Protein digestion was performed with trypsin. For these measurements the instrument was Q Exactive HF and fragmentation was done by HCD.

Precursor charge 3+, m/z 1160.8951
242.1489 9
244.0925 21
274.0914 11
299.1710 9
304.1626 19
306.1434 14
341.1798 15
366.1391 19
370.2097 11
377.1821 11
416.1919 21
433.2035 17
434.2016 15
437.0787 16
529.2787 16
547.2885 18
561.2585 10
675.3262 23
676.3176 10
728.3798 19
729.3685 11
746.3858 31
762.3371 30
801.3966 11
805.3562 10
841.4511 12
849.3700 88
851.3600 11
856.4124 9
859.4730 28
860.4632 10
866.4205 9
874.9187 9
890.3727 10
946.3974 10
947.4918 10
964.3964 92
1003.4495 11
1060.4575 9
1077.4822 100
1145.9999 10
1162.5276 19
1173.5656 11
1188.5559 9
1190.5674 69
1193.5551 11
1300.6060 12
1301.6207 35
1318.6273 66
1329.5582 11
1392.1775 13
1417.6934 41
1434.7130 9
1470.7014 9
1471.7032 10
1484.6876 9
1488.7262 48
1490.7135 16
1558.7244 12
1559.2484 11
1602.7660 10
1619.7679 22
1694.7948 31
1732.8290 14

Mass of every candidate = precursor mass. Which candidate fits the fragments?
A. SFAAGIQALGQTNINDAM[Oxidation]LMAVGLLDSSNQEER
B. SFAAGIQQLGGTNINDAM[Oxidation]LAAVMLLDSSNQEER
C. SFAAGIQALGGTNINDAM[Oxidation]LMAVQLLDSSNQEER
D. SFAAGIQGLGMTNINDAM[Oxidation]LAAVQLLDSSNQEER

The answer is C. The matched b and y ions number 15 for A, 12 for B, 18 for C and 15 for D.

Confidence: 0.98
Fragment assignments: 304.1626 y2 | 433.2035 y3 | 561.2585 y4 | 762.3371 y6 | 849.3700 y7 | 964.3964 y8 | 1077.4822 y9 | 1190.5674 y10 | 1318.6273 y11 | 1417.6934 y12 | 1488.7262 y13 | 1619.7679 y14 | 306.1434 b3 | 377.1821 b4 | 434.2016 b5 | 547.2885 b6 | 746.3858 b8 | 859.4730 b9 | 946.3974 y8-18 | 1060.4575 y9-17 | 1300.6060 y11-18 | 1470.7014 y13-18 | 1471.7032 y13-17 | 416.1919 b5-18 | 529.2787 b6-18 | 728.3798 b8-18 | 841.4511 b9-18 | 242.1489 int(IQ) | 299.1710 int(GIQ) | 370.2097 int(AGIQ)